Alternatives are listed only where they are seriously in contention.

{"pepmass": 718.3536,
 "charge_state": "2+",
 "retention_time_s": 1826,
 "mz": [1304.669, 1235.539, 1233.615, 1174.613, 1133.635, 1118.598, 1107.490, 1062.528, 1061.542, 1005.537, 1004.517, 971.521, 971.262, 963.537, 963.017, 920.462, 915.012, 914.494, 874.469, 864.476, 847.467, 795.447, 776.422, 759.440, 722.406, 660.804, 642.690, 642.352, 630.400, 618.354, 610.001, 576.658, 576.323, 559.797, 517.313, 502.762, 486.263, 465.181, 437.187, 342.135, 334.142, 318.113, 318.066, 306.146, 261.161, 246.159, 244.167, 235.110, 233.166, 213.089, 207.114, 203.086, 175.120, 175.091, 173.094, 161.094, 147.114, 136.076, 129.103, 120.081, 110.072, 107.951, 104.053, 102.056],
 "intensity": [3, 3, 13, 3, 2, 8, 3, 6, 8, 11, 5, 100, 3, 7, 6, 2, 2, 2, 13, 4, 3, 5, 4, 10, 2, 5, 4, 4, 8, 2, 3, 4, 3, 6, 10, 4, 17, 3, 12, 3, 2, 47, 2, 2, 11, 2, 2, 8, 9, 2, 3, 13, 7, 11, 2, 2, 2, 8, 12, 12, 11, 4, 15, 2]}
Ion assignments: {"175.120": "y1 +R", "246.159": "y2 +A", "517.313": "y5 +SLA", "630.400": "y6 +I", "759.440": "y7 +E", "874.469": "y8 +D", "971.521": "y9 +P", "486.263": "y9 2+", "1118.598": "y10 +F", "559.797": "y10 2+", "1233.615": "y11 +D", "1304.669": "y12 +A", "203.086": "b2 +MA", "318.113": "b3 +D", "465.181": "b4 +F", "175.091": "a2", "437.187": "a4", "213.089": "int. PD", "334.142": "int. ADF", "102.056": "imm. E", "104.053": "imm. M", "120.081": "imm. F"}
Proposed peptides:
1. MADFPDEISLAAR (99%)
Modifications: none | Elemental formula: C62H98N16O21S | Mass error: +7.9 ppm | Bonds covered: 10 of 12 | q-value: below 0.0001 | Order taken from the database: S9-A11
Further peaks fit a co-eluting peptide: LFIGPMSASELAAK [z=2] - y1 147.114, b2 261.161, y6 618.354, y8 776.422, y10 1004.517, y11 1061.542, y12 1174.613

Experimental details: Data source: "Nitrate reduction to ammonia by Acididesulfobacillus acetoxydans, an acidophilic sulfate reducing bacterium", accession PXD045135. Origin (species): Acididesulfobacillus acetoxydans. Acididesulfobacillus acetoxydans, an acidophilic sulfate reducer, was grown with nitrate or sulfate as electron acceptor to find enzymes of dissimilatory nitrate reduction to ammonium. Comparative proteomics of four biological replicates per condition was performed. Recorded for this sample: strain: DSM 29876; material: cells; medium: anoxic basal medium with glycerol and yeast extract; time: mid-exponential phase; treatment: nitrate as electron acceptor (20 mM nitrate). Proteins were proteolysed with trypsin. Acquisition details: instrument Orbitrap Exploris 480, fragmentation HCD.